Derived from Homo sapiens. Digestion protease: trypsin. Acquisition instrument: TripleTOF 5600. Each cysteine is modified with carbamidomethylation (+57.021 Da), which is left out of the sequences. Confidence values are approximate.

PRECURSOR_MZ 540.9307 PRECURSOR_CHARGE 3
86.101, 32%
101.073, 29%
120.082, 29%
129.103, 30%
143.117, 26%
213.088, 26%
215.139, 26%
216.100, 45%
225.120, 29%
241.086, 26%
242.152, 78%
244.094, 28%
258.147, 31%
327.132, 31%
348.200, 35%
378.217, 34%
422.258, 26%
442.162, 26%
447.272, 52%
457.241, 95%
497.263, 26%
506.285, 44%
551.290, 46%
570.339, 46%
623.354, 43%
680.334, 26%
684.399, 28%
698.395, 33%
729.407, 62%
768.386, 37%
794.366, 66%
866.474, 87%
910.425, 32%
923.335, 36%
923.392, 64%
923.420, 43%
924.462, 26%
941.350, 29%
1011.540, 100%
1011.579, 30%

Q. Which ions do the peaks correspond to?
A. 101.073 -> Imm-Q | 120.082 -> Imm-F | 129.103 -> y1-H2O | 225.120 -> b2-NH3 | 242.152 -> b2 | 258.147 -> y2-NH3 | 457.241 -> b4 | 551.290 -> y4 | 570.339 -> b5 | 680.334 -> y5 | 698.395 -> b6 | 794.366 -> y6 | 923.420 -> y7 | 924.462 -> b8-NH3

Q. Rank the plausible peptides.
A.
- LQSQLQENEEFQK	very strong, 99%

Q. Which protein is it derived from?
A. Microtubule-actin cross-linking factor 1, isoforms 1/2/3/4/5 (MACF1, Q9UPN3), residues 4834 to 4846.

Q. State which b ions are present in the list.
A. b2, b4, b5 and b6.

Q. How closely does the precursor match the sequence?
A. We calculate m/z 540.9336, so the error is -5.4 ppm.